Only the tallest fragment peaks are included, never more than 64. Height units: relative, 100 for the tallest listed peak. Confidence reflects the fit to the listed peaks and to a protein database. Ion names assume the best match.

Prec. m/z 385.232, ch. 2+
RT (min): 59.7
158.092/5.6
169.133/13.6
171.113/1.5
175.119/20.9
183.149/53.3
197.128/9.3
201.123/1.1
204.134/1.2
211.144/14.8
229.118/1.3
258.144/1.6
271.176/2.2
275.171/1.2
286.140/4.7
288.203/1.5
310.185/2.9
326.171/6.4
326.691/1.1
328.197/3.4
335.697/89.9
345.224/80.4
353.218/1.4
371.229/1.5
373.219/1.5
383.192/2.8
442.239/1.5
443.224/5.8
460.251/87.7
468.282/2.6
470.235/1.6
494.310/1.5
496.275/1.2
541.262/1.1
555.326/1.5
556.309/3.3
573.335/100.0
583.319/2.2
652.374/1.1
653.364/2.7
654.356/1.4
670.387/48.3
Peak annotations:
175.119 y1 +R
288.203 y2 +L
345.224 y3 +G
460.251 y4 +D
573.335 y5 +L
670.387 y6 +P
335.697 y6^2
197.128 b2 +VP
158.092 y1-NH3
271.176 y2-NH3
328.197 y3-NH3
442.239 y4-H2O
443.224 y4-NH3
555.326 y5-H2O
556.309 y5-NH3
652.374 y6-H2O
653.364 y6-NH3
326.691 y6-H2O^2
169.133 a2
171.113 internal-GL
183.149 internal-PL-CO
201.123 internal-LD-CO
211.144 internal-PL
229.118 internal-LD
286.140 internal-LDG
326.171 internal-PLD
383.192 internal-PLDG
496.275 internal-PLDGL
Proposed peptides: {"VPLDGLR": 0.99}
Mods: none | Molecular formula: C34H60N10O10 | Monoisotopic mass: 768.4494 Da | Explained intensity: 96% | Backbone bonds with an ion: 6 of 6 | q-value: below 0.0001 | From protein: Shikimate dehydrogenase (NADP(+)) (aroE, Q5LLN1) | Neutral mass: 768.449 Da | Order not fixed by the main ion series: none

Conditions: Species in the dataset: Alteromonas macleodii and Ruegeria pomeroyi DSS-3. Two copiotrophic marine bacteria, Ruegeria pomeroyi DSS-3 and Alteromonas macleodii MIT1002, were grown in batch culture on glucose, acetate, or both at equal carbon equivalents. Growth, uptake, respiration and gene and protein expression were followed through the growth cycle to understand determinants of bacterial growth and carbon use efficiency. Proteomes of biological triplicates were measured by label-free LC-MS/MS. The digesting enzyme was trypsin. Acquisition was done on Orbitrap Fusion.